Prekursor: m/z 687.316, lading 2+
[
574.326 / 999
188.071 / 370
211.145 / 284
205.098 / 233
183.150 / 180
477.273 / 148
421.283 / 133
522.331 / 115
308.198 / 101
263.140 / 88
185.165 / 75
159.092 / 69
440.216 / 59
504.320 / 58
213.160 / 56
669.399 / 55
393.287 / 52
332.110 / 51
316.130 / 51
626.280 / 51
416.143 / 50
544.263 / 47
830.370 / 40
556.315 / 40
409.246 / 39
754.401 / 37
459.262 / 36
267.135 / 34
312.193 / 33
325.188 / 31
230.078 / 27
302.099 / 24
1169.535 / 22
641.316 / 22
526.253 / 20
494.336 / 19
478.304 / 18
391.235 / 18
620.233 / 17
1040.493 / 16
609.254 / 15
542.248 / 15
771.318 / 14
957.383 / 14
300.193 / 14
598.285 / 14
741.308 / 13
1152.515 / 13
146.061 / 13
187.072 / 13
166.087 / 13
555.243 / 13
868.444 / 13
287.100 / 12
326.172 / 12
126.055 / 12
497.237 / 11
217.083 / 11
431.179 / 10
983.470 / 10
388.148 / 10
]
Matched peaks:
| m/z | ion |
|---|---|
| 159.092 | imm W |
| 185.165 | a2 |
| 205.098 | y1 |
| 213.160 | b2 |
| 300.193 | b3 |
| 316.130 | y2-H2O |
| 526.253 | b5-H2O |
| 544.263 | b5 |
| 620.233 | y5 |
| 641.316 | b6 |
| 754.401 | b7 |
| 830.370 | y7 |
| 868.444 | b8 |
| 983.470 | b9 |
| 1040.493 | b10 |
| 1152.515 | b11-NH3 |
| 1169.535 | b11 |
Likeliest peptide: LVSEDPINDGEW
How sure: 99%
Modified residues: none
Calculated monoisotopic mass: 1372.6147 Da
Intensity explained: 18%
Backbone bonds with an ion: 9 of 11
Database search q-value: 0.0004
Species: Homo sapiens
Observed mass: 1372.617 Da
Peptide ends: one end was not made by the enzyme
Order not shown by the fragments: L1-V2, E4-D5

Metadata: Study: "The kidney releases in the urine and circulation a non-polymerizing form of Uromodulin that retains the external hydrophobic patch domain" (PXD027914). Species of origin: Homo sapiens. The peptides come from proteins digested with chymotrypsin. Fragmentation used: HCD.